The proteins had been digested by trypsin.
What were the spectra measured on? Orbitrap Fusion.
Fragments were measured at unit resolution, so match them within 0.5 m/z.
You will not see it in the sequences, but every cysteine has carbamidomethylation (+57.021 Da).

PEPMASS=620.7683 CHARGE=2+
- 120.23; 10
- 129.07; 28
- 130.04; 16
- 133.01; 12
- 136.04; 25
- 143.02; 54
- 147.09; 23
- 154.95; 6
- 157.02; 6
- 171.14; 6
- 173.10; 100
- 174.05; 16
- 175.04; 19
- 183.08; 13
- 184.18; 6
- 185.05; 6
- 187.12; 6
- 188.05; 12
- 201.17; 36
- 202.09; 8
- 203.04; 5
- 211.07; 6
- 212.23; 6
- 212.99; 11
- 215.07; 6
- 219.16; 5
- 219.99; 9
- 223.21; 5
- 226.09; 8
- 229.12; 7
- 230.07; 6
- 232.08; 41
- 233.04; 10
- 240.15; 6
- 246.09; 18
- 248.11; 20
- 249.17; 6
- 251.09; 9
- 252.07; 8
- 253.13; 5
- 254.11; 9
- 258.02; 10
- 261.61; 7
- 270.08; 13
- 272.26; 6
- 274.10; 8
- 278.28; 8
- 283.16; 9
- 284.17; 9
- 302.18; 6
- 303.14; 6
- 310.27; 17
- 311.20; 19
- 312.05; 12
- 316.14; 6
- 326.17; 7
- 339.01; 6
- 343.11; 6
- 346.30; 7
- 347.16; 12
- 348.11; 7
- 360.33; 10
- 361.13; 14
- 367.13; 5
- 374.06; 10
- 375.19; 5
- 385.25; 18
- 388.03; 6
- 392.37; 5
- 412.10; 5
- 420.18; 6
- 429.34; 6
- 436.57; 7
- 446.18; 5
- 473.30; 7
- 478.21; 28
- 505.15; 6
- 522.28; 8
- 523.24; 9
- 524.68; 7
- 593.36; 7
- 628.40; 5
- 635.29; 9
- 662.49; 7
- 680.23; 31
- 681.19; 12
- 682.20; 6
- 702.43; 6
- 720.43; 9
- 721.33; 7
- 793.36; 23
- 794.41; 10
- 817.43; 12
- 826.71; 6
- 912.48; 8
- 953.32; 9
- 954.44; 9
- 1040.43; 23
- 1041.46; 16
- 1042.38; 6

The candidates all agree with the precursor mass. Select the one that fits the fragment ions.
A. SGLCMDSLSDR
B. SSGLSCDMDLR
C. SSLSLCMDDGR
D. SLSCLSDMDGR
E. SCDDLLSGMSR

D = SLSCLSDMDGR. In terms of matched b and y ions, the counts are 4 for A, 4 for B, 6 for C, 10 for D and 4 for E.

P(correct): 0.99
Identified fragments: a2 173.10 | y1 175.04 | b2-H2O 183.08 | b2 201.17 | y2-NH3 215.07 | y2 232.08 | b3-H2O 270.08 | y3 347.16 | a4 420.18 | y4 478.21 | y5 593.36 | y6 680.23 | y6 iso1 681.19 | y7 793.36 | y7 iso1 794.41 | y8 953.32 | y9 1040.43 | y9 iso1 1041.46